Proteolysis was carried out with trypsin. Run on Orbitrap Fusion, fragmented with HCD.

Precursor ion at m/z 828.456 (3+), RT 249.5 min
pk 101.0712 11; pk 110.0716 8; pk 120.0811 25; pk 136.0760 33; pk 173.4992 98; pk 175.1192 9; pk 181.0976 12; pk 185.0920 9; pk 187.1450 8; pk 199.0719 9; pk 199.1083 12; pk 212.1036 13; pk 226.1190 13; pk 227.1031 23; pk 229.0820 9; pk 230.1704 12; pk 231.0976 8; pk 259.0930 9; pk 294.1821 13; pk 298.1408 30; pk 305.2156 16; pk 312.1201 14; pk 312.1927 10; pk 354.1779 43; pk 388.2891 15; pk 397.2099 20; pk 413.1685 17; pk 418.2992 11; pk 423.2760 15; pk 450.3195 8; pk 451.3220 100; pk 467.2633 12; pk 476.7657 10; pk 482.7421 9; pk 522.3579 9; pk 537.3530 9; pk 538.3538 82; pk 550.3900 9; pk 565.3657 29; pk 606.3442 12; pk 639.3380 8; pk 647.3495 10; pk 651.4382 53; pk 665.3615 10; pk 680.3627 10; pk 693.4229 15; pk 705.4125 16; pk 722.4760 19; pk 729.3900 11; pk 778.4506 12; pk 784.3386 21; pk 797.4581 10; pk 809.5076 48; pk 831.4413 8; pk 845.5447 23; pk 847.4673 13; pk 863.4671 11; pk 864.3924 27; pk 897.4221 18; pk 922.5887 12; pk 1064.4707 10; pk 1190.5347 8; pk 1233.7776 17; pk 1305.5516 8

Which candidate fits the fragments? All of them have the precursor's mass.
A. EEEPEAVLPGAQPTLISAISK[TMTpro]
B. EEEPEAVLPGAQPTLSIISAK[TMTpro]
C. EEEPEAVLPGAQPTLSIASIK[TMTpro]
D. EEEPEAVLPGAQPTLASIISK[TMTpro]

A, i.e. EEEPEAVLPGAQPTLISAISK[TMTpro]. How many b and y ions does each candidate match? 10 for A, 8 for B, 8 for C and 8 for D.

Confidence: 99%
What each peak is: 101.0712 = Imm-Q | 226.1190 = internal PGA | 231.0976 = a2 | 259.0930 = b2 | 294.1821 = internal PTL-H2O | 298.1408 = internal PEA | 305.2156 = intact tag | 312.1927 = internal PTL | 354.1779 = internal PGAQ | 397.2099 = internal PEAV | 451.3220 = y1 | 538.3538 = y2 | 651.4382 = y3 | 722.4760 = y4 | 784.3386 = b7 | 809.5076 = y5 | 897.4221 = b8 | 922.5887 = y6 | 1233.7776 = y9